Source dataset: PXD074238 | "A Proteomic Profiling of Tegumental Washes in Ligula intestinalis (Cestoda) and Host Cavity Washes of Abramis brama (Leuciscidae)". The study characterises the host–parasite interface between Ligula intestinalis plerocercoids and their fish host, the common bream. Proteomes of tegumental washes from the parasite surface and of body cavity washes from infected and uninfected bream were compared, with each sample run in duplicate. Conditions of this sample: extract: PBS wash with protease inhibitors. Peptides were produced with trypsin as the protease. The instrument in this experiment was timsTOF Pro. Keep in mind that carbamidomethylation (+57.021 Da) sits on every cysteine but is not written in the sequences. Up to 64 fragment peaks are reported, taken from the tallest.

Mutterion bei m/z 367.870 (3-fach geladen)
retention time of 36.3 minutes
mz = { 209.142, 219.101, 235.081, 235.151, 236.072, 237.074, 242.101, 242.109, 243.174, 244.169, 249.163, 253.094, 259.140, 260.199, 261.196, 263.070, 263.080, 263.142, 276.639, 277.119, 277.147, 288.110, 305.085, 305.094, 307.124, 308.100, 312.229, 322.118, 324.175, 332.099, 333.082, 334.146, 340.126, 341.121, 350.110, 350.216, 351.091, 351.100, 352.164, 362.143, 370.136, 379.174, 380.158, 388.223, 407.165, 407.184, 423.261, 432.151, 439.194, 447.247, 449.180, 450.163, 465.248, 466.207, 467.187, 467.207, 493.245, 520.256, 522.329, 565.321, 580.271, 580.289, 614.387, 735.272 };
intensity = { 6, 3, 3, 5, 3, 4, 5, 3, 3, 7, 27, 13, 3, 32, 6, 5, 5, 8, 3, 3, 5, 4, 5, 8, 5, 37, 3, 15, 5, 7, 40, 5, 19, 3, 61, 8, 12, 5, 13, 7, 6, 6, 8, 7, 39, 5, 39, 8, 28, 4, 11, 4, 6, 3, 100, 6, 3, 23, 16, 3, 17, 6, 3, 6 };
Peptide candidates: {"DDHVLVYLK": 0.45, "DDHVIVYLK": 0.45}
Mass alone cannot separate the I and L versions.
Observed mass: 1100.588 Da
Annotation, assuming the first: b4+ (467.187), b3-H2O+ (350.110), y3+ (423.261), y2+ (260.199), a4+ (439.194), a3+ (340.126), b5+ (580.271), y4+ (522.329), int. DHV (352.164), b4-H2O+ (449.180), int. HVL (350.216), int. DHVL (465.248), y2-NH3+ (243.174), int. VLV (312.229)